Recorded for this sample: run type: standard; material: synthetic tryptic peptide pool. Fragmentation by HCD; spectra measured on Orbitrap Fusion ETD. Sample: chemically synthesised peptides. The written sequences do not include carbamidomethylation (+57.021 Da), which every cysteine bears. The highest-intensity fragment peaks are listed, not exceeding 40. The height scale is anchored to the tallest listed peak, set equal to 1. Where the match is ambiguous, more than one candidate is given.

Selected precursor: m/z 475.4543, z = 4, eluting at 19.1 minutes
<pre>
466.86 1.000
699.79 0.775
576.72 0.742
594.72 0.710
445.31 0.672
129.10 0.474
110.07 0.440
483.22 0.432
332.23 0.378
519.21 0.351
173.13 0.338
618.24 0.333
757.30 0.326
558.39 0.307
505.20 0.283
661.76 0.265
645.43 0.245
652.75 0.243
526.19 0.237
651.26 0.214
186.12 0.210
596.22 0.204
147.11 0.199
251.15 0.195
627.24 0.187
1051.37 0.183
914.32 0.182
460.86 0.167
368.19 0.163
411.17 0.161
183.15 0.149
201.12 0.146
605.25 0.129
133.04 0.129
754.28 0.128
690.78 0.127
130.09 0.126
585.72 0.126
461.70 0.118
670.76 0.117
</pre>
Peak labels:
ion	m/z
y1	147.11
y4	596.22
y6	754.28
y7	914.32
y8	1051.37
y8^2+	526.19
y9^2+	594.72
y10^2+	651.26
y11^2+	699.79
y11^3+	466.86
y12^2+	757.30
y12^3+	505.20
y1-H2O	129.10
y1-NH3	130.09
y9-H2O^2+	585.72
y11-H2O^2+	690.78
b4-H2O	368.19
b5-H2O	483.22
internal SL-CO	173.13
internal SL	201.12
immonium H	110.07
immonium C(cam)	133.04
Interpretation: QGSLDPLHHCGTCCEK (99%)
Modified residues: only the fixed ones
Elemental formula: C75H119N25O27S3
Calculated mass: 1897.7869 Da
Matched intensity: 58%
Bond coverage: 9 of 15
Stretches of unproven order: Q1-L4, G11-T12, C13-E15
Likely interfering peptide: HLGHCTDTDDTSLLGKK [z=4] - b2 251.15, y3 332.23, y4 445.31, y5 558.39, y6 645.43